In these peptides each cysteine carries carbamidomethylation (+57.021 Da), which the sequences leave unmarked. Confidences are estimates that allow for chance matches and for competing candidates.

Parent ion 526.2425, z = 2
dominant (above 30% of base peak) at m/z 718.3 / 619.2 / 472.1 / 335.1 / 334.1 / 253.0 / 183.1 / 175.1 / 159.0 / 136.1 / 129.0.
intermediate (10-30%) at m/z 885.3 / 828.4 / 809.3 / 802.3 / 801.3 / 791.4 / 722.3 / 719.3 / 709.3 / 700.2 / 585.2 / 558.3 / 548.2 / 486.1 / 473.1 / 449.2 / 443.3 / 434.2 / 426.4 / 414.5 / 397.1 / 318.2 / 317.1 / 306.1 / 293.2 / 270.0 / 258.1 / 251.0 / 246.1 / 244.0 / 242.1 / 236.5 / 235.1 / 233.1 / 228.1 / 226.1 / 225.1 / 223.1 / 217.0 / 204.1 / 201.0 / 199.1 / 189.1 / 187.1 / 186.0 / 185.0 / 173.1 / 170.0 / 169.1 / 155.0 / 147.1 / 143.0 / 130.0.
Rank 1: WM(+15.99)VAVGGCR (confidence 99%)
Modified residues: oxidation on M2; Mass error: -3.3 ppm; Bond coverage: 5 of 8; Taxon: Homo sapiens; Residues whose order the peaks leave open: W1-M2, G6-C8
Peak labels: y7 at 718.3 | y1 at 175.1 | y6 at 619.2 | b2 at 334.1 | y5 at 548.2 | y4 at 449.2 | b5-H2O at 585.2 | a2 at 306.1 | y7 isotope at 719.3 | b4-H2O at 486.1 | y4++ at 225.1

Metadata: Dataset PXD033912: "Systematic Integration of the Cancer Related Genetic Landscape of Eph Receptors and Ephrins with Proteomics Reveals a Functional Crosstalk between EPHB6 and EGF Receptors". Species: Homo sapiens. The study builds a network of genetic interactions of Eph receptors and ephrins in cancer and validates it by focusing on EPHB6. Proximity biotinylation (BioID) in HEK293 cells compares EPHB6-BirA*-FLAG bait against a YFP-BirA*-FLAG control to find EPHB6-proximal proteins, such as ErbB family receptors. Sample conditions: strain: HEK293 Flp-In T-REx; material: cells; extract: streptavidin pulldown (BioID). The instrument used was Orbitrap Fusion. Fragment m/z values are accurate only to about 0.5.